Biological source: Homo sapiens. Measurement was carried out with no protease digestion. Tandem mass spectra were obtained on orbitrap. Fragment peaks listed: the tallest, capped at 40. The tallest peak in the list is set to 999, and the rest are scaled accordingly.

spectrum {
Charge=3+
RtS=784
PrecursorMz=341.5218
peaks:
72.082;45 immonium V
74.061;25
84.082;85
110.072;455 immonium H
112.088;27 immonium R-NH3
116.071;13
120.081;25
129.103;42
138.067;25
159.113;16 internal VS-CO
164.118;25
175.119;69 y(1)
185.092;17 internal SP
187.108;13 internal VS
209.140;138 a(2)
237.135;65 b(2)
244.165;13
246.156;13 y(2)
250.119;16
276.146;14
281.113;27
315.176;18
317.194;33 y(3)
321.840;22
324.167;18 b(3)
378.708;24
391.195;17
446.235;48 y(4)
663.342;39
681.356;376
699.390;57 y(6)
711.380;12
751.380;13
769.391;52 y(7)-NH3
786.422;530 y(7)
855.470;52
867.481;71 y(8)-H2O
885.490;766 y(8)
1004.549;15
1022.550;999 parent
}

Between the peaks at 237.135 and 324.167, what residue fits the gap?
Here the gap is 87.032, a match for serine (S) with its residue mass of 87.032.

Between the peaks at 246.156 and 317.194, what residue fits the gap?
Difference 71.038, in line with alanine (A) (residue mass 71.037).

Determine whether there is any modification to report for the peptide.
No modifications to list.

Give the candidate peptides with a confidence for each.
1. HVSPREAAR | 99%

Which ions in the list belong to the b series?
b2 and b3.

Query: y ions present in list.
y1, y2, y3, y4, y6, y7 and y8.